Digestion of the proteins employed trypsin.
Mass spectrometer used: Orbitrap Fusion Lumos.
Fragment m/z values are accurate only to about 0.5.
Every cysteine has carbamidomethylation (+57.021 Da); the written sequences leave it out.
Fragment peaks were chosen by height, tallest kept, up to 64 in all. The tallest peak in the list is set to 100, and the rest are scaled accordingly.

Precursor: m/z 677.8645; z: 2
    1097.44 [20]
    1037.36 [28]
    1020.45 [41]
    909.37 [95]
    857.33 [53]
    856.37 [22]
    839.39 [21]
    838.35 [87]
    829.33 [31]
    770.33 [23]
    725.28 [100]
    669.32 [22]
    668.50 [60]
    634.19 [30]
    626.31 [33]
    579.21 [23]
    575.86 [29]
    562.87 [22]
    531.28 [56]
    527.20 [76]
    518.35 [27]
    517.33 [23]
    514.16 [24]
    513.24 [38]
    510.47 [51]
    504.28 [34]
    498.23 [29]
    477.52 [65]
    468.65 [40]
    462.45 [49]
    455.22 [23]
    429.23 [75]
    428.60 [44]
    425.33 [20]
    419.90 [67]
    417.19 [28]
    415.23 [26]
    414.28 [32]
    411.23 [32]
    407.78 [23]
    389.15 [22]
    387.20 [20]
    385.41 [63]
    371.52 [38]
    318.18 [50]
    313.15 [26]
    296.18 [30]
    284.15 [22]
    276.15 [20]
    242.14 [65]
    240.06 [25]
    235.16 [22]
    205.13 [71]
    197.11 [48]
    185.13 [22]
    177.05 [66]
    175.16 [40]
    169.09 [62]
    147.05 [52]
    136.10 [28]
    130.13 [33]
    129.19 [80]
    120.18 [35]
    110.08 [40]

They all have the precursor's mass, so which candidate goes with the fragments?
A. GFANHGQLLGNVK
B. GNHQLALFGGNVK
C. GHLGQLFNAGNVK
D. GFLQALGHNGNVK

The answer is GFLQALGHNGNVK, option D. Matched b and y fragment ions: 8 for A, 3 for B, 3 for C and 15 for D.

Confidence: 0.99
Explained peaks: 110.08 is imm. H | 120.18 is imm. F | 147.05 is y_1 | 177.05 is a_2 | 205.13 is b_2 | 318.18 is b_3 | 417.19 is y_4 | 419.90 is y_8^2+ | 429.23 is b_4-17 | 455.22 is y_9^2+ | 498.23 is b_10^2+ | 513.24 is y_5-18 | 517.33 is b_5 | 531.28 is y_5 | 575.86 is y_11^2+ | 668.50 is y_6 | 669.32 is y_6 iso1 | 725.28 is y_7 | 838.35 is y_8 | 839.39 is y_8 iso1 | 909.37 is y_9 | 1037.36 is y_10